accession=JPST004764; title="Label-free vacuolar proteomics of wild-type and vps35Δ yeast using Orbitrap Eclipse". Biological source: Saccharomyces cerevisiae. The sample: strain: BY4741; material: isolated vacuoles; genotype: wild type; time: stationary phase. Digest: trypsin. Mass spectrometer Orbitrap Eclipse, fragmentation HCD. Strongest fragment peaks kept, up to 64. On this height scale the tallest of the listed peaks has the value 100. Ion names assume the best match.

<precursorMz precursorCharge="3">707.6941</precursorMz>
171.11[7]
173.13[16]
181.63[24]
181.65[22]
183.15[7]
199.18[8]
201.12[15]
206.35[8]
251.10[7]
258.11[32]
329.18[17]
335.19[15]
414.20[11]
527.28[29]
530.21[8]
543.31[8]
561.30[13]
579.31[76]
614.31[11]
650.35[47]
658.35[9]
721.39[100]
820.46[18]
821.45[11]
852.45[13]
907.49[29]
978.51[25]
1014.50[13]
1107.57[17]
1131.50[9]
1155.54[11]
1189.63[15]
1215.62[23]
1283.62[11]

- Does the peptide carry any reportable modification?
  No modifications to list.

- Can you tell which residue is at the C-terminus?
  Lysine (K).

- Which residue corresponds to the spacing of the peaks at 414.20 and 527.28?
  The gap equals 113.08 and corresponds to leucine or isoleucine (L/I), which has a residue mass of 113.08.

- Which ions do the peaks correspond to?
  335.19 y3, 579.31 y5, 650.35 y6, 721.39 y7, 820.46 y8, 907.49 y9, 978.51 y10, 1107.57 y11, 258.11 b3, 414.20 b5, 527.28 b6, 614.31 b7, 1014.50 b11, 561.30 y5-H2O, 1283.62 b14-H2O, 171.11 internal-GI, 173.13 internal-IS-CO, 201.12 internal-IS, 329.18 internal-ASVA

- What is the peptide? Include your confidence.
  AADVGISLSEAEASVAAPFTSK
Probability: 99%
Not ruled out: -

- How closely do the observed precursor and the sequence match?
  The calculated m/z is 707.6952, so the error is -1.5 ppm.